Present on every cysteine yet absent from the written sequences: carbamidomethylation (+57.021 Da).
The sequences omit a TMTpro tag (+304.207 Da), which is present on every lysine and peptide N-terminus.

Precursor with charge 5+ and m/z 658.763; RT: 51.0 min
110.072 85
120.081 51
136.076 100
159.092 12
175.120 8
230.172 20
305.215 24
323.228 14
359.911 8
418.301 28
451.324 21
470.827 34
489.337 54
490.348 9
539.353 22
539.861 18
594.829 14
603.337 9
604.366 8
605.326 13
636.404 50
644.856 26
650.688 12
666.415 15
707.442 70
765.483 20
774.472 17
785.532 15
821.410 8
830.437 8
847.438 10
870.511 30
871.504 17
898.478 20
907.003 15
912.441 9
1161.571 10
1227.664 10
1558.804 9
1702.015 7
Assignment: LAFAYLEDLHSEFDEQHGKK (99%)
Modified residues: only the fixed ones
Elemental formula: C132[13C]21H232N30[15N]6O43
Calculated monoisotopic mass: 3288.7601 Da
Explained intensity: 69%
Bond coverage: 12 of 19
From protein: Vesicle-trafficking protein SEC22b (Sec22b, O08547)
Species: Mus musculus
Order taken from the database: L6-D8, S11-E12, F13-Q16, G18-K19
Marked peaks:
* 110.072 = imm(H)
* 120.081 = imm(F)
* 136.076 = imm(Y)
* 305.215 = cleaved tag
* 359.911 = y4^3
* 418.301 = b1
* 451.324 = y1
* 470.827 = y3^2
* 489.337 = b2
* 539.353 = y4^2
* 636.404 = b3
* 650.688 = y11^3
* 707.442 = b4
* 847.438 = b12^2
* 870.511 = b5
* 898.478 = y10-NH3^2
* 907.003 = y10^2
* 1227.664 = b8

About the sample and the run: Sample source (organism): Mus musculus. Sample conditions: material: medial prefrontal cortex. The proteins had been digested by trypsin. Instrument of acquisition: Orbitrap Fusion Lumos.